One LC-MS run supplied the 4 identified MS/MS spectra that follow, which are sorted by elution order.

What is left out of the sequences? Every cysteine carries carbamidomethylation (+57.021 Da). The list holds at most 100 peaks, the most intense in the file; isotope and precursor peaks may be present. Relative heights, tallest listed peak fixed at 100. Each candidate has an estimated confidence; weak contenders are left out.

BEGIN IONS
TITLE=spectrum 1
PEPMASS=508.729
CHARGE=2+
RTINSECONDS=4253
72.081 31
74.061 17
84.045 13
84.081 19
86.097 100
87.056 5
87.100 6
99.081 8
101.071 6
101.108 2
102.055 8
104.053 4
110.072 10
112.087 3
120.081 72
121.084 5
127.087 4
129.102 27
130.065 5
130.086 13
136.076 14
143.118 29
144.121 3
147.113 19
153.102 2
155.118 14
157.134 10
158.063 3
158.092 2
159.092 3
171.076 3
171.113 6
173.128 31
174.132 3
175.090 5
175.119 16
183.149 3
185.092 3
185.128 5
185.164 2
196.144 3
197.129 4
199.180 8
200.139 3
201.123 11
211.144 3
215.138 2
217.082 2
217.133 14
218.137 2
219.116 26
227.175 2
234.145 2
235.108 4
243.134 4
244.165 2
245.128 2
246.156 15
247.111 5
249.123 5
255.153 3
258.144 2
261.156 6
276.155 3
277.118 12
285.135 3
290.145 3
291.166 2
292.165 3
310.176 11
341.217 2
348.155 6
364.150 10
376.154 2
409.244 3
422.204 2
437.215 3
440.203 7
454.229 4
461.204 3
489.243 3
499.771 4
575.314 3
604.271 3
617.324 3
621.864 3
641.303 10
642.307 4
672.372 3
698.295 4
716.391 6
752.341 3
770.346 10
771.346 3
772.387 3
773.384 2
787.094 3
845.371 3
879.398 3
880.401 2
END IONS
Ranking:
1) M(ox)VEGFFDR, 99%
Peak identities: 72.081 is immonium V | 84.045 is immonium E-H2O | 102.055 is immonium E | 104.053 is immonium M | 112.087 is immonium R-NH3 | 120.081 is immonium F | 121.084 is immonium F isotope | 158.092 is y1-NH3 | 175.119 is y1 | 219.116 is a2 | 247.111 is b2 | 290.145 is y2 | 348.155 is a3 | 376.154 is b3 | 437.215 is y3 | 641.303 is y5 | 642.307 is y5 isotope | 752.341 is y6-H2O | 770.346 is y6 | 771.346 is y6 isotope

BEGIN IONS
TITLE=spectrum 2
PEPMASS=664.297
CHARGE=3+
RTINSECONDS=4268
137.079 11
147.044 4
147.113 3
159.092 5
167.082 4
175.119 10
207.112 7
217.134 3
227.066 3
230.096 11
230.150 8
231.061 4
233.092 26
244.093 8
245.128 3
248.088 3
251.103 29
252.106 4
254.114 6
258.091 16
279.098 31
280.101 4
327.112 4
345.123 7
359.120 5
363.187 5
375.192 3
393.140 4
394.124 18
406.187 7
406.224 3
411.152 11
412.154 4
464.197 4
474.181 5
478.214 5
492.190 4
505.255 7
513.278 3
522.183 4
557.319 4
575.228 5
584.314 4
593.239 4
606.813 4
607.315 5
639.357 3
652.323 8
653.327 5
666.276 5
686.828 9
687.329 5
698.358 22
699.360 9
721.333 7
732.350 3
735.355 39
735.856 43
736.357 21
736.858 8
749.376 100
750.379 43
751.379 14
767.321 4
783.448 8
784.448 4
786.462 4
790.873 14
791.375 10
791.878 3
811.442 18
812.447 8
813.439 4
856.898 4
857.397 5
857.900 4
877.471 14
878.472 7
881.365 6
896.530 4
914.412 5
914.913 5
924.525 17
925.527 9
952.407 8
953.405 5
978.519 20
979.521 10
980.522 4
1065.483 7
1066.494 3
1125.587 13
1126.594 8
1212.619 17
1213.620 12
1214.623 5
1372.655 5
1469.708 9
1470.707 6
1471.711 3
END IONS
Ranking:
1) YDDQPCSFTKPFVCAR, 99%
Peak identities: 175.119 is y1 | 217.134 is internal-PF-CO | 230.096 is internal-PC-CO | 230.150 is internal-TK | 231.061 is internal-DD | 244.093 is internal-DQ | 245.128 is internal-PF | 251.103 is a2 | 252.106 is a2 isotope | 258.091 is internal-PC | 279.098 is b2 | 280.101 is b2 isotope | 327.112 is internal-PCS-H2O | 345.123 is internal-PCS | 359.120 is internal-DDQ | 375.192 is y6++ | 394.124 is b3 | 406.187 is y3 | 492.190 is internal-PCSF | 505.255 is y4 | 522.183 is b4 | 593.239 is internal-PCSFT | 606.813 is y10++ | 607.315 is y10++ isotope | 652.323 is y5 | 653.327 is y5 isotope | 686.828 is y11++ | 687.329 is y11++ isotope | 721.333 is internal-PCSFTK | 732.350 is y6-NH3 | 735.355 is y12++ | 735.856 is y12++ isotope | 736.357 is y12++ 2nd isotope | 736.858 is y12++ 3rd isotope | 749.376 is y6 | 750.379 is y6 isotope | 751.379 is y6 2nd isotope | 790.873 is y13-NH3++ | 791.375 is y13-NH3++ isotope | 791.878 is y13-NH3++ 2nd isotope | 856.898 is y14++ | 857.397 is y14++ isotope | 857.900 is y14++ 2nd isotope | 877.471 is y7 | 878.472 is y7 isotope | 914.412 is y15++ | 914.913 is y15++ isotope | 978.519 is y8 | 979.521 is y8 isotope | 980.522 is y8 2nd isotope | 1125.587 is y9 | 1126.594 is y9 isotope | 1212.619 is y10 | 1213.620 is y10 isotope | 1214.623 is y10 2nd isotope | 1372.655 is y11 | 1469.708 is y12 | 1470.707 is y12 isotope | 1471.711 is y12 2nd isotope
Likely co-fragmented peptide: RLENANILIANTGMDTDK [z=3] - 147.113 is y1 | 363.187 is y3 | 478.214 is y4 | 513.278 is b4 | 584.314 is b5 | 666.276 is y6 | 698.358 is b6 | 767.321 is y7 | 811.442 is b7 | 881.365 is y8 | 924.525 is b8 | 952.407 is y9 | 1065.483 is y10

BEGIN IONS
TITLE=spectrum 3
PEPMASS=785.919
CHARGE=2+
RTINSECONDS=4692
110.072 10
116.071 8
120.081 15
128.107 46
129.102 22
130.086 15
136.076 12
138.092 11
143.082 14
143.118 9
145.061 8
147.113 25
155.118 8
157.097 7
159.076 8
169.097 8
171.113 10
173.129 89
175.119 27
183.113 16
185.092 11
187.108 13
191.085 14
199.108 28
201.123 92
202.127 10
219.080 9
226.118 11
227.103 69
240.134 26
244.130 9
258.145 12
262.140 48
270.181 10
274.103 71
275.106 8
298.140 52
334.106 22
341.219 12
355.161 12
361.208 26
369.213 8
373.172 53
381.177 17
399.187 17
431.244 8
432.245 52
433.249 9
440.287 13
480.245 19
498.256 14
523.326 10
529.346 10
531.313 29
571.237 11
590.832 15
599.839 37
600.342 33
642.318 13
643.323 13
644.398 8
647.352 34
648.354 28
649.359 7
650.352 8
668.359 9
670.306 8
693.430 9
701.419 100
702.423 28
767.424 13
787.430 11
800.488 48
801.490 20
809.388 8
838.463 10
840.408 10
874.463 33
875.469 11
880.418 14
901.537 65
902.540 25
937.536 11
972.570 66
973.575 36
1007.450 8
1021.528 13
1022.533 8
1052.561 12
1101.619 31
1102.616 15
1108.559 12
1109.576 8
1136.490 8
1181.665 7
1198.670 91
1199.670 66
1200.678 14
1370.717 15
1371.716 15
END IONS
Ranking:
1) VTGDPEATVGLVAVDK, 99%
Peak identities: 129.102 is y1-H2O | 130.086 is y1-NH3 | 143.118 is internal-GL-CO | 147.113 is y1 | 157.097 is internal-VG | 159.076 is internal-TG | 171.113 is internal-GL | 173.129 is a2 | 183.113 is b2-H2O | 199.108 is internal-PE-CO | 201.123 is b2 | 202.127 is b2 isotope | 227.103 is internal-PE | 240.134 is b3-H2O | 244.130 is y2-H2O | 258.145 is b3 | 262.140 is y2 | 270.181 is internal-VGL | 274.103 is internal-TGD | 275.106 is internal-TGD isotope | 298.140 is internal-PEA | 341.219 is internal-GLVA | 355.161 is b4-H2O | 361.208 is y3 | 373.172 is b4 | 399.187 is internal-PEAT | 432.245 is y4 | 433.249 is y4 isotope | 498.256 is internal-PEATV | 531.313 is y5 | 590.832 is y12-H2O++ | 599.839 is y12++ | 600.342 is y12++ isotope | 644.398 is y6 | 670.306 is b7 | 701.419 is y7 | 702.423 is y7 isotope | 800.488 is y8 | 801.490 is y8 isotope | 901.537 is y9 | 902.540 is y9 isotope | 972.570 is y10 | 973.575 is y10 isotope | 1101.619 is y11 | 1102.616 is y11 isotope | 1198.670 is y12 | 1199.670 is y12 isotope | 1200.678 is y12 2nd isotope | 1370.717 is y14 | 1371.716 is y14 isotope

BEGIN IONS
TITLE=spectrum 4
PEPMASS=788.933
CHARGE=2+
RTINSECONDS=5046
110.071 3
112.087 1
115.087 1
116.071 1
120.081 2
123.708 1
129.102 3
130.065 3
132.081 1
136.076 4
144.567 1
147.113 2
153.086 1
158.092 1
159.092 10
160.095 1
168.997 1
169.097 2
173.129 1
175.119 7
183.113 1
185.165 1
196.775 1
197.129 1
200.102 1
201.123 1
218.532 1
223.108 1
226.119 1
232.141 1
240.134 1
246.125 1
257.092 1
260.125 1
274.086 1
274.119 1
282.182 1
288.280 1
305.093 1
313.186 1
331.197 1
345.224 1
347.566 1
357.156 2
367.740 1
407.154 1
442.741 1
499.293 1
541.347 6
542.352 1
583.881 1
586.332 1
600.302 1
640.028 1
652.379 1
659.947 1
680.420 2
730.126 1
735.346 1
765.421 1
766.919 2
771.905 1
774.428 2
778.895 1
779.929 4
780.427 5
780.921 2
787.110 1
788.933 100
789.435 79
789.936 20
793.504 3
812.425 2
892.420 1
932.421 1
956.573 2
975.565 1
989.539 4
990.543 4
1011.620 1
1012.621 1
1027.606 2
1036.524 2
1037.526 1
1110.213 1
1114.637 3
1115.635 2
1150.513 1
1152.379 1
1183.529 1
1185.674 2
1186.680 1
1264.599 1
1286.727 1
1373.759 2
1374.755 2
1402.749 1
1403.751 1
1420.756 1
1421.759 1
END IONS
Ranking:
1) WSTASAYLRPVLGR, 90%
Peak identities: 112.087 is immonium R-NH3 | 136.076 is immonium Y | 158.092 is y1-NH3 | 159.092 is immonium W | 160.095 is immonium W isotope | 175.119 is y1 | 197.129 is internal-PV | 232.141 is y2 | 246.125 is a2 | 260.125 is internal-STA | 274.119 is b2 | 345.224 is y3 | 357.156 is b3-H2O | 541.347 is y5 | 542.352 is y5 isotope | 652.379 is y12++ | 680.420 is y6-NH3 | 779.929 is p-H2O++ | 780.427 is p-NH3++ | 788.933 is p++ | 789.435 is p++ isotope | 789.936 is p++ 2nd isotope | 793.504 is y7-NH3 | 956.573 is y8-NH3 | 1027.606 is y9-NH3 | 1036.524 is b9 | 1037.526 is b9 isotope | 1114.637 is y10-NH3 | 1115.635 is y10-NH3 isotope | 1185.674 is y11-NH3 | 1186.680 is y11-NH3 isotope | 1286.727 is y12-NH3 | 1373.759 is y13-NH3 | 1374.755 is a13 | 1402.749 is b13 | 1403.751 is b13 isotope

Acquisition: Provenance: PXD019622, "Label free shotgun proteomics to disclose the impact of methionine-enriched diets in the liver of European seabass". Taxonomy: Dicentrarchus labrax. Sample details: material: liver; time: 85 days of feeding. The proteins underwent trypsin digestion. Source instrument: Q Exactive.